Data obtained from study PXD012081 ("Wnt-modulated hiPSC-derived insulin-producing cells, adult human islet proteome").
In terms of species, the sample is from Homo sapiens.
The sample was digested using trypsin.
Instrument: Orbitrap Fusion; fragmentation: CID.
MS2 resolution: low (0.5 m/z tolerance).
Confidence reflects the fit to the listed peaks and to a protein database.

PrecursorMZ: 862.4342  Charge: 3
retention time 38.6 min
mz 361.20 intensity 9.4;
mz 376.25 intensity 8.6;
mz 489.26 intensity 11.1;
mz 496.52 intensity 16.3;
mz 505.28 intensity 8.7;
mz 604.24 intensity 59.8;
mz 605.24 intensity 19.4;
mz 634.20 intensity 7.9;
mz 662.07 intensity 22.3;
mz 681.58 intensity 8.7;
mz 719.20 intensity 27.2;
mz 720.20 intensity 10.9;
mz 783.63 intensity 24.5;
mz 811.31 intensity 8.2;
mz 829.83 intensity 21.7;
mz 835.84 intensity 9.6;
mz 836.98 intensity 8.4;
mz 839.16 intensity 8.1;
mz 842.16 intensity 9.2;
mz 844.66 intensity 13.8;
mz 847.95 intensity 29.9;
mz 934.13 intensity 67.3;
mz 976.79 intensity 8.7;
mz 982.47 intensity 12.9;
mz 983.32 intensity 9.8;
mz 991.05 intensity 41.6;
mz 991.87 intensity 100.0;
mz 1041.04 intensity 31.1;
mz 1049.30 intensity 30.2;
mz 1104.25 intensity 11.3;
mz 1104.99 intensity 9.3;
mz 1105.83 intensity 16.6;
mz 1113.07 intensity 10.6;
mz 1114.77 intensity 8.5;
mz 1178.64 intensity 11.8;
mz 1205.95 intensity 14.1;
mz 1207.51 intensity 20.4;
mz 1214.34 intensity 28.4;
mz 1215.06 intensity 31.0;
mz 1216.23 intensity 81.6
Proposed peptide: (tmt)-MQN(deam)DTAENETTEK(tmt)EEK(tmt)
Match probability: 95%
Formula: C98[13C]12H180N23[15N]3O42S
Monoisotopic mass: 2584.2783 Da
Precursor mass error: +1.0 ppm
Matched intensity: 60%
Backbone bonds with an ion: 11 of 15
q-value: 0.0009
Source protein: Caldesmon (CALD1, Q05682)
Position in protein: 137-152
Species: Homo sapiens
Precursor neutral mass: 2584.281 Da
Annotation:
361.20	b1
376.25	y1
489.26	b2
496.52	y4²⁺
505.28	y2
604.24	b3
605.24	b3 M+1
634.20	y3
662.07	y7²⁺
719.20	b4
720.20	b4 M+1
783.63	y9²⁺
847.95	y10²⁺
934.13	y12²⁺
976.79	b13²⁺
982.47	y13-H2O²⁺
991.87	y13²⁺ or y4
1041.04	b14²⁺
1049.30	y14²⁺
1105.83	b15²⁺
1113.07	y15²⁺